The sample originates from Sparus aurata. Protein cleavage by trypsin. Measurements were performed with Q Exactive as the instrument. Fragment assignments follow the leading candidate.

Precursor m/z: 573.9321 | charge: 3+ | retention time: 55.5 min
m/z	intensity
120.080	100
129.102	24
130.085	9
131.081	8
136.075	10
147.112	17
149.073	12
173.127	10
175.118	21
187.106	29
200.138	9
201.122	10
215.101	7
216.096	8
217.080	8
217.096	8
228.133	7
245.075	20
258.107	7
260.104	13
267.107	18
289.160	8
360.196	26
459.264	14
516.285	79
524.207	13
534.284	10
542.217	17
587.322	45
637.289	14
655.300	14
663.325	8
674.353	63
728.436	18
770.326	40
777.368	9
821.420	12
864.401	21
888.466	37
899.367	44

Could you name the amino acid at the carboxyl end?
Arginine, R.

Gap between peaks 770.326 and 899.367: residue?
The two peaks differ by 129.041; this matches glutamate (E), residue mass 129.043.

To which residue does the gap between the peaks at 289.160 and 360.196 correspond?
Subtraction gives 71.036, which matches the residue mass of alanine (A) (71.037).

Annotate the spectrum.
imm. F	120.080
internal-SI-CO	173.127
y1	175.118
internal-SI	201.122
internal-SAG	216.096
internal-DE-CO	217.080
internal-AGV	228.133
internal-DE	245.075
b2	267.107
y2	289.160
y3	360.196
y4	459.264
y5	516.285
b5-H2O	524.207
b5	542.217
y6	587.322
b6-H2O	637.289
b6	655.300
y7	674.353
b7	770.326
y8	821.420
b8	899.367

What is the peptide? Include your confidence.
HETSSIDEFSAGVANR (0.90)
Looks chimeric with: DVQEALTVSNESQTAK (3+, m/z 573.95): y1 147.112, b2 215.101, y5 534.284, y6 663.325, y7 777.368, y8 864.401